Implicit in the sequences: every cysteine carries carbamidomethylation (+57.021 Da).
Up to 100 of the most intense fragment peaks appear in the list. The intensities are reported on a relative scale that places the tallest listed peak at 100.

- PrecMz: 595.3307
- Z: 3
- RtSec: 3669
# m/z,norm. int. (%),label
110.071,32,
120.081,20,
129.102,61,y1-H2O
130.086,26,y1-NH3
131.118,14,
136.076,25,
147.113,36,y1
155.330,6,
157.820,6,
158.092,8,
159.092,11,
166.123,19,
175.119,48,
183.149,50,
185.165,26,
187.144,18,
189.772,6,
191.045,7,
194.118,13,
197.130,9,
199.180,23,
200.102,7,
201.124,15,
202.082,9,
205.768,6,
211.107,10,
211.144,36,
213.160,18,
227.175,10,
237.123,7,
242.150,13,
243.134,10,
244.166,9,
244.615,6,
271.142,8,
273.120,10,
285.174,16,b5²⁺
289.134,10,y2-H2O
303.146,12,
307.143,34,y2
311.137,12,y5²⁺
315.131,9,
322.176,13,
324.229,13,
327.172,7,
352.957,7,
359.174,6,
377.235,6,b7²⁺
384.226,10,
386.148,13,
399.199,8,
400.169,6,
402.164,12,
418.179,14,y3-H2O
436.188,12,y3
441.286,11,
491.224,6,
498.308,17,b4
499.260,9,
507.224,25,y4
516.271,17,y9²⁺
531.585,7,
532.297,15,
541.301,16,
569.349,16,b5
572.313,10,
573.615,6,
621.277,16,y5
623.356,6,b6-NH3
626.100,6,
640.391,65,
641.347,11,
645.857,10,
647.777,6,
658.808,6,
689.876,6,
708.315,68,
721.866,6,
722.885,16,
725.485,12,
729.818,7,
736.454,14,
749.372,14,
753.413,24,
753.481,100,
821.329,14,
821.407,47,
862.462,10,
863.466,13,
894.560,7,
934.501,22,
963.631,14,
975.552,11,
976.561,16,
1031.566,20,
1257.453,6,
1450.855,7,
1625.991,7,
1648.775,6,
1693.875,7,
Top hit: KLQQAALPLLSNAECK
Chance of being right: 0.99
Alternative assignments: none in contention
Mods: only the fixed ones; Chemical formula: C77H134N22O24S; Calculated mass: 1782.9662 Da; Explained intensity: 20%; Neutral mass: 1782.970 Da; Order not fixed by the main ion series: K1-Q4, A6-L7, P8-S11

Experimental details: The sample originates from Homo sapiens. Sample conditions: clinical group: histologically normal; time: adult; material: pancreas; extract: SDS-PAGE gel protein fractionation; method: gel fractionation, LTQ Orbitrap Elite; fraction: 19. Peptide fragmentation: HCD.